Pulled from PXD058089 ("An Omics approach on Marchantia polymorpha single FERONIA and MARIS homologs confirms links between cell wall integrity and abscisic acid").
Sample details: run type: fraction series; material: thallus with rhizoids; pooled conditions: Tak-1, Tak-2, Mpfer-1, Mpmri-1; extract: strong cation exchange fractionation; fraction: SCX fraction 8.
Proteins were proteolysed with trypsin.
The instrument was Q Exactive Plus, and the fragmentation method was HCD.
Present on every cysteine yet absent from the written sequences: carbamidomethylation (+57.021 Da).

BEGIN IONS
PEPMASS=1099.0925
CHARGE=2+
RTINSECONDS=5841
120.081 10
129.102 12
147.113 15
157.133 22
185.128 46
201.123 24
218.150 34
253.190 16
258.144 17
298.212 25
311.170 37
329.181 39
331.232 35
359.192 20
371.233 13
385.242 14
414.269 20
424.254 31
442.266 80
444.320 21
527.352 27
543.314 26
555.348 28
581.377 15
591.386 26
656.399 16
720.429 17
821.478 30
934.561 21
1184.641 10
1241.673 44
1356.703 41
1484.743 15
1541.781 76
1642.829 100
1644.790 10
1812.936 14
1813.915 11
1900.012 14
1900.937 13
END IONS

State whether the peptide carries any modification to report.
No modifications to list.

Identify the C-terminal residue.
Lysine (K)

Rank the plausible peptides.
ALISGITGQDGSYLTEFLLAK
Confidence in the match: 0.99

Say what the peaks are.
imm F = 120.081, y1-H2O = 129.102, y1 = 147.113, a2 = 157.133, b2 = 185.128, y2-NH3 = 201.123, y2 = 218.150, internal ISG = 258.144, b3 = 298.212, internal GITG = 329.181, y3 = 331.232, internal SGIT = 359.192, b4 = 385.242, a5 = 414.269, b5-H2O = 424.254, b5 = 442.266, y4 = 444.320, a6 = 527.352, b6 = 555.348, y5 = 591.386, b7 = 656.399, y6 = 720.429, y7 = 821.478, y8 = 934.561, y11 = 1241.673, y12 = 1356.703, y14 = 1541.781, y15 = 1642.829, y17 = 1812.936

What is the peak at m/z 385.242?
It is b4 at m/z 385.242: the first 4 residues (ALIS), charge 1+.

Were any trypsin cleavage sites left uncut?
Zero missed sites.